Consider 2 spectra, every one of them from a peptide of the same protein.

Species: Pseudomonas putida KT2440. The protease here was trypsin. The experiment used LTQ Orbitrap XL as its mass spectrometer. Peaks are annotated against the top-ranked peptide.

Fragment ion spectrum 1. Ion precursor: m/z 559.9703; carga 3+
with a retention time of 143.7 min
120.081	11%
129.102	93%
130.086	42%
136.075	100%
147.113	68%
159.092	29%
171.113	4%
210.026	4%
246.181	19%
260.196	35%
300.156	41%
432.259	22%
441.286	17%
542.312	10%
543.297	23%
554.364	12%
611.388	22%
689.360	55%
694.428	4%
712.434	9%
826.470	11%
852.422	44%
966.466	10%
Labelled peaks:
m/z 136.08: imm Y
m/z 129.10: y1-H2O
m/z 147.11: y1
m/z 689.36: y5
m/z 852.42: y6
m/z 130.09: y1-NH3
m/z 159.09: imm W
m/z 543.30: y4-NH3
m/z 611.39: b7
m/z 432.26: y3
m/z 246.18: y2
m/z 441.29: b5
m/z 554.36: b6
m/z 826.47: b9
m/z 966.47: y7
m/z 712.43: b8
m/z 171.11: int GL
m/z 694.43: b8-H2O
Suggested sequence: KVGVGLGTNYEQWVK
Probability: 0.99
Other candidates: -

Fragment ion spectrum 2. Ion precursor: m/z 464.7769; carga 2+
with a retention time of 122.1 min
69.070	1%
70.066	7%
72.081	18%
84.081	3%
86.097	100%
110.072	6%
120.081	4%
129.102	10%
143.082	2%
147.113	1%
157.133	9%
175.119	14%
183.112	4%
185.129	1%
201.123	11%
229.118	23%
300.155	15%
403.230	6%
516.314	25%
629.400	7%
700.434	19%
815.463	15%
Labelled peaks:
m/z 86.10: imm L/I
m/z 516.31: y4
m/z 229.12: b2
m/z 700.43: y6
m/z 815.46: y7
m/z 300.16: b3
m/z 175.12: y1
m/z 201.12: a2
m/z 157.13: int AI-CO
m/z 629.40: y5
m/z 403.23: y3
m/z 185.13: int AI
Suggested sequence: IDAILIDR
Probability: 0.98
Other candidates: -

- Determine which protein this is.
  Periplasmic cystine-binding protein (fliY, Q88RA6).

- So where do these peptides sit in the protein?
  KVGVGLGTNYEQWVK (150-164), IDAILIDR (190-197).

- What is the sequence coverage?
  23 of the 264 residues, or 9%.